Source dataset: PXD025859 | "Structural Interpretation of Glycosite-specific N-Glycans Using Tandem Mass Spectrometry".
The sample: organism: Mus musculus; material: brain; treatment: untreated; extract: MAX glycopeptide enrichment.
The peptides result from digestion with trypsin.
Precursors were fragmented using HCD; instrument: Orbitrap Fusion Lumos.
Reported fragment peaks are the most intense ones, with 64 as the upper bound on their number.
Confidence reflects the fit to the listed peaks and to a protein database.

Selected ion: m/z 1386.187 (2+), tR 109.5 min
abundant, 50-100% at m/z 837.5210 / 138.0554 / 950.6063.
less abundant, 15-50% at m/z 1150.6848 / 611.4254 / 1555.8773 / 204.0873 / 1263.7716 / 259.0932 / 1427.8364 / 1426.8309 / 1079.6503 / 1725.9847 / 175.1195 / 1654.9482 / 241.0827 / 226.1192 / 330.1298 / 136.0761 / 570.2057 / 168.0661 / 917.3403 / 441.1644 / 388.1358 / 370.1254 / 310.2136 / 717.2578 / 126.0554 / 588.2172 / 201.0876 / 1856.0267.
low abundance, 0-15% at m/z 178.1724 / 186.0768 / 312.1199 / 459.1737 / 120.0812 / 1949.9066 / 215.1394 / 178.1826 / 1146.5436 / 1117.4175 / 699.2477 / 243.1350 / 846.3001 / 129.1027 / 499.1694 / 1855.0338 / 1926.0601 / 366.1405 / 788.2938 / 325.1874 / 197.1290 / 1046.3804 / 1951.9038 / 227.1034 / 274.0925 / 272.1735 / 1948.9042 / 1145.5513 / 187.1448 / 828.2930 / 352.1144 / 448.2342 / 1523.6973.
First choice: EAEEEEEAEAVEYLAELPEPLLLR
Probability: 99%
Modified residues: none; Theoretical neutral mass: 2770.3437 Da; Matched intensity: 69%; Bond coverage: 18 of 23; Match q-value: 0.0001; Organism: Mus musculus
Marked peaks: 136.0761 is Imm-Y; 175.1195 is y1; 201.0876 is b2; 215.1394 is int. EL-CO; 227.1034 is int. PE; 241.0827 is int. EE-H2O; 243.1350 is int. EL; 259.0932 is int. EE; 312.1199 is b3-H2O; 330.1298 is b3; 370.1254 is int. EEE-H2O; 388.1358 is int. EEE; 441.1644 is b4-H2O; 459.1737 is b4; 570.2057 is b5-H2O; 588.2172 is b5; 611.4254 is y5; 699.2477 is b6-H2O; 717.2578 is b6; 828.2930 is b7-H2O; 837.5210 is y7; 846.3001 is b7; 917.3403 is b8; 950.6063 is y8; 1046.3804 is b9; 1079.6503 is y9; 1117.4175 is b10; 1150.6848 is y10; 1263.7716 is y11; 1426.8309 is y12; 1427.8364 is y12 isotope; 1555.8773 is y13; 1654.9482 is y14; 1725.9847 is y15; 1855.0338 is y16; 1856.0267 is y16 isotope; 1926.0601 is y17